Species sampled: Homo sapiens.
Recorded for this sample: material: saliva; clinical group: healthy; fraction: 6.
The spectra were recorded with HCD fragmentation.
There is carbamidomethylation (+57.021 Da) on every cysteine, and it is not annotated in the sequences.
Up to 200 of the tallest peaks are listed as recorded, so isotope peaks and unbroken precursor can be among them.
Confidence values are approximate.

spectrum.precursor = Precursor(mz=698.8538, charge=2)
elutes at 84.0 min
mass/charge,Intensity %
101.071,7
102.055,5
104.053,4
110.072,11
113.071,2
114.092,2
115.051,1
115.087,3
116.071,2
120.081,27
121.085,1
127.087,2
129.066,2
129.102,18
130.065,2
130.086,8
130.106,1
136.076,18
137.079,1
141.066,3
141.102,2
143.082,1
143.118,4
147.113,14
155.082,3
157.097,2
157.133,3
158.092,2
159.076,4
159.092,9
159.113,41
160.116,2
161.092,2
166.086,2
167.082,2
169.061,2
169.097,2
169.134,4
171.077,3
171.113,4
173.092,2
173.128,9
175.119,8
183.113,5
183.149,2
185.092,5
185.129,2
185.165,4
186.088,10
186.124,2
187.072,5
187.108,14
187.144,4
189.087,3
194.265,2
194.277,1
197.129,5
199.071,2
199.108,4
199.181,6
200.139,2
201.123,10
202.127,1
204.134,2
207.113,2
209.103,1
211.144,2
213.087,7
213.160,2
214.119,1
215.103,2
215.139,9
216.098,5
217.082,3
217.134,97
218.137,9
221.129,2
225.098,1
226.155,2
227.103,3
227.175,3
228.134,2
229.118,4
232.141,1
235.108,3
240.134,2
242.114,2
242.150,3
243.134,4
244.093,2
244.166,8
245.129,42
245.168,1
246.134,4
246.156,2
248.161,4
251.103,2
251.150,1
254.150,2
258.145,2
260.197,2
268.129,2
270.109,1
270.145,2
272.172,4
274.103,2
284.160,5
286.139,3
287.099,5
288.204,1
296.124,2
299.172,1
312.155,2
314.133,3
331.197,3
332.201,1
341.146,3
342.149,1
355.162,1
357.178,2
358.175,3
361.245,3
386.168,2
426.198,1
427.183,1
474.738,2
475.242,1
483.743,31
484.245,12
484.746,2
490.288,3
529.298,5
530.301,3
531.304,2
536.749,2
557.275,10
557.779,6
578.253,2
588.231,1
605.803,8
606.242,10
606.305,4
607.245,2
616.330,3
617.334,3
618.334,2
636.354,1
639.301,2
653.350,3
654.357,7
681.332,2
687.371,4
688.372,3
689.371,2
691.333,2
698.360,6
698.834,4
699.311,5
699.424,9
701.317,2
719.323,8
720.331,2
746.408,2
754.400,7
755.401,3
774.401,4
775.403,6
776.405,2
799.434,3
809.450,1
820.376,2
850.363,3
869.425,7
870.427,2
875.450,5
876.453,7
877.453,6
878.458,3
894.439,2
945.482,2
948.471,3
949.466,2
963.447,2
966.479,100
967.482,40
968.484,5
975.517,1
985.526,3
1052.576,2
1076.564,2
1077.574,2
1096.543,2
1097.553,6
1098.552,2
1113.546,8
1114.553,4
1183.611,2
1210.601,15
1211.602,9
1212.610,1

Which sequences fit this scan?
SVPFPDTYEITK - 0.99

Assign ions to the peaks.
147.113 y(1) | 248.161 y(2) | 361.245 y(3) | 490.288 y(4) | 653.350 y(5) | 754.400 y(6) | 869.425 y(7) | 966.479 y(8) | 483.743 y(8)^2 | 1113.546 y(9) | 557.275 y(9)^2 | 1210.601 y(10) | 605.803 y(10)^2 | 187.108 b(2) | 284.160 b(3) | 129.102 y(1)-H2O | 130.086 y(1)-NH3 | 948.471 y(8)-H2O | 474.738 y(8)-H2O^2 | 169.097 b(2)-H2O | 159.113 a(2) | 169.134 internal VP-CO | 185.092 internal PD-CO | 187.144 internal IT-CO | 189.087 internal DT-CO | 197.129 internal VP | 199.071 internal DT-H2O | 213.087 internal PD | 215.139 internal IT | 217.082 internal DT | 217.134 internal PF-CO | 243.134 internal EI | 245.129 internal PF | 296.124 internal PDT-H2O | 314.133 internal PDT | 606.242 internal PDTYE | 719.323 internal PDTYEI | 102.055 immonium E | 120.081 immonium F | 136.076 immonium Y | 121.085 immonium F M+1 | 130.106 y(1)-H2O M+1 | 137.079 immonium Y M+1 | 160.116 a(2) M+1 | 218.137 internal PF-CO M+1 | 246.134 internal PF M+1 | 475.242 y(8)-H2O^2 M+1 | 484.245 y(8)^2 M+1 | 484.746 y(8)^2 M+2 | 557.779 y(9)^2 M+1 | 606.305 y(10)^2 M+1 | 607.245 internal PDTYE M+1 | 720.331 internal PDTYEI M+1 | 755.401 y(6) M+1 | 870.427 y(7) M+1 | 949.466 y(8)-H2O M+1 | 967.482 y(8) M+1 | 968.484 y(8) M+2 | 1114.553 y(9) M+1 | 1211.602 y(10) M+1 | 1212.610 y(10) M+2